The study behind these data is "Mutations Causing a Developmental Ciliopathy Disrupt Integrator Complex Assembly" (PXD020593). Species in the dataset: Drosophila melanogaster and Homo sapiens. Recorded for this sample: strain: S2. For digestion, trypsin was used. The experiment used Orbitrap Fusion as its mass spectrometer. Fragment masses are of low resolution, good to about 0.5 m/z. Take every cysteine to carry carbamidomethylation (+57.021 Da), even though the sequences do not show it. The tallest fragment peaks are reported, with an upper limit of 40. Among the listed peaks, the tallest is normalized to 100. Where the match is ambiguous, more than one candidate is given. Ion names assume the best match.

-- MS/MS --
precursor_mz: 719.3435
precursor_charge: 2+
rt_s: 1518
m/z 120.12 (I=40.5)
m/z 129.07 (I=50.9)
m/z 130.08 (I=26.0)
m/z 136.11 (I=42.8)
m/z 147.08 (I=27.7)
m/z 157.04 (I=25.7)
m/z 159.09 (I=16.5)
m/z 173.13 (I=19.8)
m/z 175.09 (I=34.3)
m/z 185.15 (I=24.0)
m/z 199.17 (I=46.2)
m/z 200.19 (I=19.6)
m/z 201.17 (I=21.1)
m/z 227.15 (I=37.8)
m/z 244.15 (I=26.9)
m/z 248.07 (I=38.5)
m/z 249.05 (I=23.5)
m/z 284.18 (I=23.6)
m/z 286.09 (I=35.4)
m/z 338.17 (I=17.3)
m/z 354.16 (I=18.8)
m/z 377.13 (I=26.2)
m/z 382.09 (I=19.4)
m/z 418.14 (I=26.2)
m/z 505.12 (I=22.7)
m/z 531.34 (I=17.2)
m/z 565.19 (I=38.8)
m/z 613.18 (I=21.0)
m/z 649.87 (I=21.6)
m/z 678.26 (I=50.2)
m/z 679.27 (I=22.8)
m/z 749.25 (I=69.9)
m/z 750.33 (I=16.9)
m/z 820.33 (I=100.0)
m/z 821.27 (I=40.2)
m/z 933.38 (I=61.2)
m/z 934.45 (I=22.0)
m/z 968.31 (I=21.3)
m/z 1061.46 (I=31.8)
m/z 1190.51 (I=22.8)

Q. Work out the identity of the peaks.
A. y1 +R (175.09), y3 +NE (418.14), y4 +F (565.19), y5 +L (678.26), y6 +A (749.25), y7 +A (820.33), y8 +L (933.38), y9 +Q (1061.46), y9++ (531.34), y10 +E (1190.51), b2 +SC (248.07), b3 +E (377.13), b4 +Q (505.12), y1-H2O (157.04), y2-H2O (286.09), immonium F (120.12), y5 iso1 (679.27), y6 iso1 (750.33), y7 iso1 (821.27), y8 iso1 (934.45)

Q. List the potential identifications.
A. SCEQLAALFNER [almost certain, 99%]